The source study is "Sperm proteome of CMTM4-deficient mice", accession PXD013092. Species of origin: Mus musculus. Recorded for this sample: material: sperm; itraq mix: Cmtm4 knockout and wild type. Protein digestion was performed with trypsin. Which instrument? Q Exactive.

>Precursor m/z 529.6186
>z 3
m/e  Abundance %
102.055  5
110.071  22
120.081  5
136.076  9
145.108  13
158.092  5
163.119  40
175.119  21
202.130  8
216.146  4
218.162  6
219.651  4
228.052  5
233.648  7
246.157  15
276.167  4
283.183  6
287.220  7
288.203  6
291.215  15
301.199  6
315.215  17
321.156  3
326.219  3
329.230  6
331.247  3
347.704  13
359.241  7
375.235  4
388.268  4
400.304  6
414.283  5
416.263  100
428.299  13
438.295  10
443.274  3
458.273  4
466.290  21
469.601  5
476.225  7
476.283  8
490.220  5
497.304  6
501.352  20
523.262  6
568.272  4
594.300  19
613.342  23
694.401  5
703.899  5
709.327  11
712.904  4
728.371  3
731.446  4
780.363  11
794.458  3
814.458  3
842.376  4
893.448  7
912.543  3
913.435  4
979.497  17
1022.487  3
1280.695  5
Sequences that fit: {"[+144.1021]-IAHVELADAGQYR": "99%"}
PTMs: an iTRAQ 4-plex tag on the N-terminus | Chemical formula: C67[13C]3H111N20[15N]O21 | Calculated monoisotopic mass: 1585.8334 Da | Error: +0.3 ppm | Bond coverage: 9 of 12 | Protein: Basement membrane-specific heparan sulfate proteoglycan core protein (Hspg2, Q05793) | Position in protein: 2863-2875 | Taxon: Mus musculus
Interpreted peaks: 102.055 = imm(E); 110.071 = imm(H); 136.076 = imm(Y); 145.108 = whole tag; 158.092 = y1-NH3; 175.119 = y1; 233.648 = b3(2+); 283.183 = b4(2+); 321.156 = y2-NH3; 329.230 = b2; 347.704 = b5(2+); 438.295 = a3; 466.290 = b3; 523.262 = y4; 594.300 = y5; 694.401 = b5; 709.327 = y6; 780.363 = y7; 893.448 = y8; 1022.487 = y9